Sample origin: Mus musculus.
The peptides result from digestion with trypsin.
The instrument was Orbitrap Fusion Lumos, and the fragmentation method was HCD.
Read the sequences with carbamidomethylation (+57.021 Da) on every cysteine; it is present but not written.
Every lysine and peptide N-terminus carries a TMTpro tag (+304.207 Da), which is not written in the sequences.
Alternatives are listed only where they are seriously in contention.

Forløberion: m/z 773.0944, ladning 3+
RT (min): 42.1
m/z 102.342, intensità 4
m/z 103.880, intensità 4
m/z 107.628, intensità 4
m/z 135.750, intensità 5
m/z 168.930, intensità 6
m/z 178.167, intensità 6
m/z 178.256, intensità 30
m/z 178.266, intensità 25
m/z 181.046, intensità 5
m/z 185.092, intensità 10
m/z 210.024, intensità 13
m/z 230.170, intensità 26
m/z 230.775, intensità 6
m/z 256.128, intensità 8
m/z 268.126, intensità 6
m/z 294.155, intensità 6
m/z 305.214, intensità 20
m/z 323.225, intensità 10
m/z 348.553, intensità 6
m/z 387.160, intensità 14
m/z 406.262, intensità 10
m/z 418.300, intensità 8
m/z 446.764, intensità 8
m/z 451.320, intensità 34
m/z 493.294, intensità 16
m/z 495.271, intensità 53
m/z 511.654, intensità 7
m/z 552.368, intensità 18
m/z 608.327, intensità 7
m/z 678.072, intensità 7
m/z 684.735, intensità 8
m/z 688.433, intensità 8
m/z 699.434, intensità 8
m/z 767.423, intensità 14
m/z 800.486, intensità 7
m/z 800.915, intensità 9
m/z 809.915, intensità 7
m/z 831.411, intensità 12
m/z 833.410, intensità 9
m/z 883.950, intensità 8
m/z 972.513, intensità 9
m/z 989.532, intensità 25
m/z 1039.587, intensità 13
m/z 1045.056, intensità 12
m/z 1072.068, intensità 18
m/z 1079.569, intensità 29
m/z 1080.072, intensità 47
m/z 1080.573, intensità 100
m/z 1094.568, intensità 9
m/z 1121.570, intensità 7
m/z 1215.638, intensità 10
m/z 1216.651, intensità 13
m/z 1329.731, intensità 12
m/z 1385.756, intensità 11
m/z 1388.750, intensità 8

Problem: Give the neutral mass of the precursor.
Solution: Applying (m/z − 1.00728) × 3 yields 2316.261 Da.

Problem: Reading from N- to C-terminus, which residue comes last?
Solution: It is lysine (K).

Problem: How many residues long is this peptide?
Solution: Peptide length = 17 residues.

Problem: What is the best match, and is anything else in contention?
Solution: TSPGRADLPGSSSTFTK [firm]

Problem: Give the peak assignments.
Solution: 451.320 = y1, 552.368 = y2, 699.434 = y3, 800.486 = y4, 608.327 = y9(2+), 406.262 = b1, 493.294 = b2, 989.532 = b7, 495.271 = b7(2+), 809.915 = b14(2+), 972.513 = b7-17, 800.915 = b14-18(2+), 767.423 = prec-17(3+), 305.214 = cleaved tag

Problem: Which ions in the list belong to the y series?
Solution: y1, y2, y3, y4 and y9.

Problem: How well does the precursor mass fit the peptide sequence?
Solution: Calculation gives m/z 773.0930, hence an error of +1.9 ppm.